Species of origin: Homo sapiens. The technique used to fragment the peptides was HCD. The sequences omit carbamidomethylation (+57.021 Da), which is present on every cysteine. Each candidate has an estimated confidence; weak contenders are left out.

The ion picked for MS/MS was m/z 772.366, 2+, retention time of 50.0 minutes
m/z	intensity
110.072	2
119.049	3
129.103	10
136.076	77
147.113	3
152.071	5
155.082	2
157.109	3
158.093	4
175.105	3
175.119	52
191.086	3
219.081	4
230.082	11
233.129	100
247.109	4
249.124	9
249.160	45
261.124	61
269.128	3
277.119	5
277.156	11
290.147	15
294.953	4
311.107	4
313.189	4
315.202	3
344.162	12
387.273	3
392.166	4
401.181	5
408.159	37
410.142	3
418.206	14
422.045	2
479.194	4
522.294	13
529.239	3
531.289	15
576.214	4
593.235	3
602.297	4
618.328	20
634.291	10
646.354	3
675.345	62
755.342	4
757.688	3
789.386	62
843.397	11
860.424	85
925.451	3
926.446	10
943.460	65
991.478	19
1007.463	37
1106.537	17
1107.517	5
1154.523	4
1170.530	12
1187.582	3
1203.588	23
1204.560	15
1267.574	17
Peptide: IYPYM(ox)ANGSLQDR
Probability correct: 99%
Theoretical neutral mass: 1542.7137 Da
Matched intensity: 79%
Backbone bonds with an ion: 11 of 12
Source protein: Interleukin-1 receptor-associated kinase-like 2 (IRAK2, O43187)
Order not shown by the fragments: I1-Y2
Ion assignments:
- y1, 175.119
- y2, 290.147
- y3, 418.206
- y4, 531.289
- y5, 618.328
- y6, 675.345
- y7, 789.386
- y8, 860.424
- y9, 1007.463
- y10, 1170.530
- y11, 1267.574
- y11^2, 634.291
- b2, 277.156
- b6, 755.342
- y1-H2O, 157.109
- y1-NH3, 158.093
- y3-NH3, 401.181
- y8-NH3, 843.397
- y9-CH4SO, 943.460
- a2, 249.160
- M(ox)A-CO internal, 191.086
- M(ox)A internal, 219.081
- YP-CO internal, 233.129
- YP internal, 261.124
- YM(ox) internal, 311.107
- PYM(ox) internal, 408.159
- PYM(ox)A internal, 479.194
- imm Y, 136.076